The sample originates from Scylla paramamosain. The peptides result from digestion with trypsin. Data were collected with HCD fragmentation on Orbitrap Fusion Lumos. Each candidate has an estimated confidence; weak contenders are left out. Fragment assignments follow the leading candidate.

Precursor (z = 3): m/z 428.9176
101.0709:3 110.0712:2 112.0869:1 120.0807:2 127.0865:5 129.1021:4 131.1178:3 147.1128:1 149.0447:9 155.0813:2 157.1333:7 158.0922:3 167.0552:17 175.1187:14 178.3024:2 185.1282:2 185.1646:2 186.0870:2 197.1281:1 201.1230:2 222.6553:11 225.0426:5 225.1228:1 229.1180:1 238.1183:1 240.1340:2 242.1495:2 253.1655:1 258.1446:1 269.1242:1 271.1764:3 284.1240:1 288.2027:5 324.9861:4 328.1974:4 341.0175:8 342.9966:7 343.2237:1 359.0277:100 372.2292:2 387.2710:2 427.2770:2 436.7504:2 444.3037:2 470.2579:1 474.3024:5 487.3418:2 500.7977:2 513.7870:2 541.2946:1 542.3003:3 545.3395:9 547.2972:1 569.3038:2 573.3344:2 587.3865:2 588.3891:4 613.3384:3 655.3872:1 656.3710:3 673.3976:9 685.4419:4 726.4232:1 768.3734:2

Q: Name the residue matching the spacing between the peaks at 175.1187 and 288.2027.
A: Gap: 113.0840 | Match: leucine or isoleucine (L/I) | Residue mass: 113.0841

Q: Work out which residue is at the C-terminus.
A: It is arginine (R).

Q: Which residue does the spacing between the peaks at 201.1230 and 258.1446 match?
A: Spacing 57.0216 -> glycine (G), residue mass 57.0215.

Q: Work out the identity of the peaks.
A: 175.1187 is y1, 288.2027 is y2, 328.1974 is b7++, 101.0709 is imm Q, 271.1764 is y2-NH3, 542.3003 is b6, 158.0922 is y1-NH3, 201.1230 is b2, 387.2710 is y3, 240.1340 is b3-H2O, 655.3872 is b7, 258.1446 is b3, 112.0869 is imm R-NH3, 547.2972 is b11-NH3++

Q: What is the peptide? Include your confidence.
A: ISGARGIQDVLR
Confidence in the match: 99%
Lower-ranked matches: none

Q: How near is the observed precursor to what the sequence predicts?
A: Error 0.0 ppm vs. calculated m/z 428.9176.

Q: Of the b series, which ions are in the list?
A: b2, b3, b6 and b7.

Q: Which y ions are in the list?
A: y1, y2 and y3.

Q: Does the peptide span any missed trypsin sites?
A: No cut occurred after R5, so the count is 1.